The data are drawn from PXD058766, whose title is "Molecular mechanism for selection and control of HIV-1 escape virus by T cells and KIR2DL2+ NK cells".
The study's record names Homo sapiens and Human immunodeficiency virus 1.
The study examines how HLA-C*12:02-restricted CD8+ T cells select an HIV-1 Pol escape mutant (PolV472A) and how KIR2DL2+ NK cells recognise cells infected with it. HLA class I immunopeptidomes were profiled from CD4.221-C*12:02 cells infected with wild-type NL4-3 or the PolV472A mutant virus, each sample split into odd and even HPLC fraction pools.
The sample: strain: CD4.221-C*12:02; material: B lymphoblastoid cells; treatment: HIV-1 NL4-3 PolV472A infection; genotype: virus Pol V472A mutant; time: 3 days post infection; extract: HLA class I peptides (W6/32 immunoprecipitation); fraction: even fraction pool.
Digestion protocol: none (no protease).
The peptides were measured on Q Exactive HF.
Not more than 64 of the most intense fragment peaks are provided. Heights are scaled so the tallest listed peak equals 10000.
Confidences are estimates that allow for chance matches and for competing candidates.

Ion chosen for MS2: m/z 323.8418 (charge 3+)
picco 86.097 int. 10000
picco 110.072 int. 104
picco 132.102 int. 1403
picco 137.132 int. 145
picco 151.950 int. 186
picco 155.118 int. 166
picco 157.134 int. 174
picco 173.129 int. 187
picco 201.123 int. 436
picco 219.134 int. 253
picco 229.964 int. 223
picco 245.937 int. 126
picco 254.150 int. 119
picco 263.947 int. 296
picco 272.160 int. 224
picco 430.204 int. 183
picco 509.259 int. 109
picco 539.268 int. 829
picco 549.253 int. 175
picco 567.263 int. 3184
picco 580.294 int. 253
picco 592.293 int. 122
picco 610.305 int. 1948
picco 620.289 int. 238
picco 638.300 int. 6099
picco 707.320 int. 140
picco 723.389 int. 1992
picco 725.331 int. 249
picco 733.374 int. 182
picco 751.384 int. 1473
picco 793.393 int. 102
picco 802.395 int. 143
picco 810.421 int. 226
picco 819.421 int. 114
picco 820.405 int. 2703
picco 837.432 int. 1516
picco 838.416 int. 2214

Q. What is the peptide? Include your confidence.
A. SARDHAISL
How sure: almost certain, 99%
Competing matches: nothing close

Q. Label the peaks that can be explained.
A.
86.097 → immonium L/I
110.072 → immonium H
132.102 → y1
201.123 → y2-H2O
219.134 → y2
254.150 → internal-AIS-H2O
272.160 → internal-AIS
430.204 → b4
539.268 → a5
549.253 → b5-H2O
567.263 → b5
610.305 → a6
620.289 → b6-H2O
638.300 → b6
723.389 → a7
733.374 → b7-H2O
751.384 → b7
810.421 → a8
820.405 → b8-H2O
838.416 → b8

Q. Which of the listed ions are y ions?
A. y1 and y2.